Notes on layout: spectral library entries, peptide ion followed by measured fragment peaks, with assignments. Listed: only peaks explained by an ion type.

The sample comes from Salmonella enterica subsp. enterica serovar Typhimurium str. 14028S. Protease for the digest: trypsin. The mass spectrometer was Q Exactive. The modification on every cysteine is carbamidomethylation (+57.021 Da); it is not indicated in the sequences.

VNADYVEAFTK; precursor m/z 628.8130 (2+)
88.040  31 "imm D" | 129.102  70 "y1-H2O" | 136.076  94 "imm Y" | 147.113  64 "y1" | 158.093  89 "internal NA-CO" | 186.088  119 "internal NA" | 186.124  123 "a2" | 197.092  187 "b2-NH3" | 214.119  584 "b2" | 248.161  149 "y2"
268.130  37 "b3-NH3" | 285.155  91 "b3" | 300.156  46 "internal VEA" | 301.114  56 "internal NAD" | 350.134  53 "internal ADY" | 378.167  36 "internal DYV" | 383.156  149 "b4-NH3" | 392.180  30 "internal YVE" | 395.229  212 "y3" | 400.183  69 "b4"
449.204  47 "internal ADYV" | 463.220  29 "internal YVEA" | 464.175  42 "internal NADY" | 466.267  264 "y4" | 546.217  35 "b5-NH3" | 577.298  58 "y5-H2O" | 595.309  424 "y5" | 676.362  31 "y6-H2O" | 694.377  470 "y6" | 857.441  649 "y7"
954.456  31 "y8-H2O" | 972.468  647 "y8" | 1025.486  51 "y9-H2O" | 1043.506  999 "y9" | 1140.518  93 "y10-NH3" | 1157.546  398 "y10"
Confidence: 0.99